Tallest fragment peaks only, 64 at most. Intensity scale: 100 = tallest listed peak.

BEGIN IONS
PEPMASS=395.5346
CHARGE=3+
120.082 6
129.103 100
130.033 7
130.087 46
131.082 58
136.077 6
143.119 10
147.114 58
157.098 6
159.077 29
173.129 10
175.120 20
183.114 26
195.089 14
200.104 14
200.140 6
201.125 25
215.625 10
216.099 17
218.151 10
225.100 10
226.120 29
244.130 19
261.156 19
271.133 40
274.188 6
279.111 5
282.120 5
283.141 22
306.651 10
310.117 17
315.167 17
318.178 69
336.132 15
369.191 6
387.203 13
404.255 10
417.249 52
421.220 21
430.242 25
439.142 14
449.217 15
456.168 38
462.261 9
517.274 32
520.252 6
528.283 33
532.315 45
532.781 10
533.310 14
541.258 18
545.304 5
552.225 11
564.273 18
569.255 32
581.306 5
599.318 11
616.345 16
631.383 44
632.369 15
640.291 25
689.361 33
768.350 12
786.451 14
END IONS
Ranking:
1. C(+71.04)SHGIAQVGNK [leaning]
Observed mass: 1183.582 Da
Fragment assignments: 129.103 = y1-H2O; 318.178 = y3; 131.082 = y2++; 147.114 = y1; 417.249 = y4; 130.087 = y1-NH3; 456.168 = b4; 528.283 = y5-NH3; 569.255 = b5; 640.291 = b6; 244.130 = y2-NH3; 261.156 = y2; 541.258 = a5; 616.345 = y6; 786.451 = y8; 768.350 = b7; 599.318 = y6-NH3; 462.261 = y9++; 282.120 = SHG internal; 545.304 = y5

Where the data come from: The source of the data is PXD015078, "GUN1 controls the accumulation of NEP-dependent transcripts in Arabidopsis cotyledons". Material from Arabidopsis thaliana was analysed. Sample details: strain: Col-0; genotype: wild type; material: seedlings (cotyledons); treatment: none (no lincomycin); time: 6 days after sowing; extract: soluble protein fraction. Digestion enzyme: trypsin. The mass spectrometer used for acquisition was Q Exactive.